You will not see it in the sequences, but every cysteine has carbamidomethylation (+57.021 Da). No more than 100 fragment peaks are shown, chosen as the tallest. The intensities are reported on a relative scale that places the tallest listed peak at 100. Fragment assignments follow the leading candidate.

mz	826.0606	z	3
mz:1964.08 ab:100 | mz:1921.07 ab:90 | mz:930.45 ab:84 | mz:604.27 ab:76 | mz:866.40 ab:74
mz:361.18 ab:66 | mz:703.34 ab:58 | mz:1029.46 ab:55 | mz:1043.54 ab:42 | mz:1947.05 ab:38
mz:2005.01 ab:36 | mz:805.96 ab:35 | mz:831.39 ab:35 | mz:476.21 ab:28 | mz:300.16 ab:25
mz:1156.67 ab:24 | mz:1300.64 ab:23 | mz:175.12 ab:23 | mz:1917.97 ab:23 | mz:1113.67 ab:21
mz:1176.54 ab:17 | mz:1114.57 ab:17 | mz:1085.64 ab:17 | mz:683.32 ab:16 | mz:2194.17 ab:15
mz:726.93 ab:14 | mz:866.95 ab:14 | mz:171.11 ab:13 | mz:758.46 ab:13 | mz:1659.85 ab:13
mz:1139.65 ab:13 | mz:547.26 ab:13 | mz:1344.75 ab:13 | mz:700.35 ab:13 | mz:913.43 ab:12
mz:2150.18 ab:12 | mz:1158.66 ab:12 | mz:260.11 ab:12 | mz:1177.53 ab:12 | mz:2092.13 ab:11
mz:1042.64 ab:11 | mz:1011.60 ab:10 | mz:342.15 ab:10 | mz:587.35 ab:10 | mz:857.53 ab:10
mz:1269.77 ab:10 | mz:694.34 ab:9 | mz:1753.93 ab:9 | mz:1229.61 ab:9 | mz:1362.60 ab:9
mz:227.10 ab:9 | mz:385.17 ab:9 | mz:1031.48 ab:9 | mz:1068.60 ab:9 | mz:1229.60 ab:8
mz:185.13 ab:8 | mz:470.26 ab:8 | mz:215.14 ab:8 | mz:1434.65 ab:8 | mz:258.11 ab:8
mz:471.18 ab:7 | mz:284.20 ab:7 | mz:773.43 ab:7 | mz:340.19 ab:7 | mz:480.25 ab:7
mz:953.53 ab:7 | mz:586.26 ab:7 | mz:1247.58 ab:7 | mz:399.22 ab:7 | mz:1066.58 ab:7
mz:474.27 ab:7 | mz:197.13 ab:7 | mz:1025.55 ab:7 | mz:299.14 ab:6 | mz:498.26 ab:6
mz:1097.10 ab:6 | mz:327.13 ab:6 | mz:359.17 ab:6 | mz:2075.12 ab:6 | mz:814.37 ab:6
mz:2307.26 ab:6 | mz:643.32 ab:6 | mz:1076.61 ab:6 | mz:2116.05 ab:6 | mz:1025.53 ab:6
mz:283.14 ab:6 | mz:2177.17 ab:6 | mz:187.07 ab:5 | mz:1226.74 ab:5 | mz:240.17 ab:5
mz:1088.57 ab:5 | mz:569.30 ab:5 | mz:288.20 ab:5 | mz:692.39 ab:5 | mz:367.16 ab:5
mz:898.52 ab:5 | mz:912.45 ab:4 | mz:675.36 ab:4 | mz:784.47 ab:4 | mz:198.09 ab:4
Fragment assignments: 175.12 y1, 361.18 y3, 476.21 y4, 604.27 y6, 703.34 y7, 866.40 y8, 1029.46 y9, 1176.54 y10, 1247.58 y11, 1362.60 y12, 643.32 b5, 700.35 b6, 831.39 b7, 930.45 b8, 1043.54 b9, 1114.57 b10, 1229.60 b11, 1300.64 b12, 586.26 y6-H2O, 683.32 b6-NH3, 814.37 b7-NH3, 912.45 b8-H2O, 913.43 b8-NH3, 1025.53 b9-H2O, 185.13 int LA, 187.07 int AD, 258.11 int ADA, 284.20 int VLA, 299.14 int YY-CO, 300.16 int LAD, 327.13 int YY, 399.22 int VLAD
Putative peptide: QLLCQGMVLADAFYYVGAN[+0.9840]GER - very strong
Modified residues: deamidation on N19; Calculated monoisotopic mass: 2475.1563 Da; Neutral mass: 2475.160 Da

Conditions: Sample source (organism): Enterobacter cloacae. Proteins were cut into peptides with trypsin. The spectra were recorded on Q Exactive Plus. Fragments with a clear isotope pattern were recalculated as singly charged ions.